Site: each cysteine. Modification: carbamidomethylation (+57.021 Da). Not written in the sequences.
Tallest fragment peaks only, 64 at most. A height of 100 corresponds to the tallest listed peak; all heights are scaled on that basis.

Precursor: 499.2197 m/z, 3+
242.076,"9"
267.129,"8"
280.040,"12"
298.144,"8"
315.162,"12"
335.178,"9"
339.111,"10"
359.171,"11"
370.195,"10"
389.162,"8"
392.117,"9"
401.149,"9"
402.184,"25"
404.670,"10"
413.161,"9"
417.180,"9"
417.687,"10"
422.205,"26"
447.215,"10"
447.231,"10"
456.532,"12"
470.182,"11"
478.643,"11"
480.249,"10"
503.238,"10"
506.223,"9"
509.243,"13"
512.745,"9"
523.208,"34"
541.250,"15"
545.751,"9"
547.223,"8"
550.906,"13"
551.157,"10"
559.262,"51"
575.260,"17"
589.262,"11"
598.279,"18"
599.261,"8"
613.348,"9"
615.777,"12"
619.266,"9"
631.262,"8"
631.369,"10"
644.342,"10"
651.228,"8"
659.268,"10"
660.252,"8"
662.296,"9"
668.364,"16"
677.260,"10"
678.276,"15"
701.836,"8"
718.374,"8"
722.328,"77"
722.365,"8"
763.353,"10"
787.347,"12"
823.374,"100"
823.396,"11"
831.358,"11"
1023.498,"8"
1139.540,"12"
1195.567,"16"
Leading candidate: DGGAGDSLTYHSGMK
Estimated confidence: 0.99
PTMs: none
Calculated monoisotopic mass: 1494.6409 Da
Explained intensity: 37%
Bond coverage: 8 of 14
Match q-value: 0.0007
Measured neutral mass: 1494.637 Da
Residues whose order the peaks leave open: D1-G2, G3-A4, G5-D6, S7-L8, G13-K15
Annotation:
| m/z | ion |
|---|---|
| 335.178 | y3 |
| 413.161 | internal-HSGM |
| 422.205 | y4 |
| 503.238 | y9-H2O++ |
| 541.250 | y5-H2O |
| 559.262 | y5 |
| 589.262 | y11-H2O++ |
| 598.279 | y11++ |
| 662.296 | y13++ |
| 722.328 | y6 |
| 823.374 | y7 |
| 1023.498 | y9 |

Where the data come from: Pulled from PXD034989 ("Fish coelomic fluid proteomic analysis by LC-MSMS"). Cleaved with trypsin. Acquired on timsTOF Pro.